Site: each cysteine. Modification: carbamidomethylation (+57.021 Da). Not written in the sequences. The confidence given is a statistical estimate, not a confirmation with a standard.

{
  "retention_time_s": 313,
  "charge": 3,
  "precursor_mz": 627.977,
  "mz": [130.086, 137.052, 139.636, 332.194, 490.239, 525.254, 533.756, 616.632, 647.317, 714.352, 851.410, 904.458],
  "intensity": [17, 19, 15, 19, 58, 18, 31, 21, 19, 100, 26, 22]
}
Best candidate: QRADTAAHQSVQQEANK
Confidence: 90%
Molecular formula: C75H124N28O29
Theoretical neutral mass: 1880.9089 Da
Intensity explained: 74%
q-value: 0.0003
From protein: Uncharacterized protein (MXAN_4024, Q1D570)
Location: 121-137
Taxon: Myxococcus xanthus
Order not shown by the fragments: Q1-A7, V11-Q12, Q13-E14, A15-K17
Assigned peaks: {"y1-NH3": 130.086, "y3": 332.194, "b9 2+": 490.239, "b10 2+": 533.756, "b12 2+": 647.317, "b7": 714.352, "b8": 851.410}

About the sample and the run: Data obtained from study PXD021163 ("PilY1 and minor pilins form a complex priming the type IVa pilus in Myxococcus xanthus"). The analysed material came from Myxococcus xanthus DK 1622. Experimental condition: strain: DK1622 derivative. For digestion, trypsin was used. Run on Q Exactive.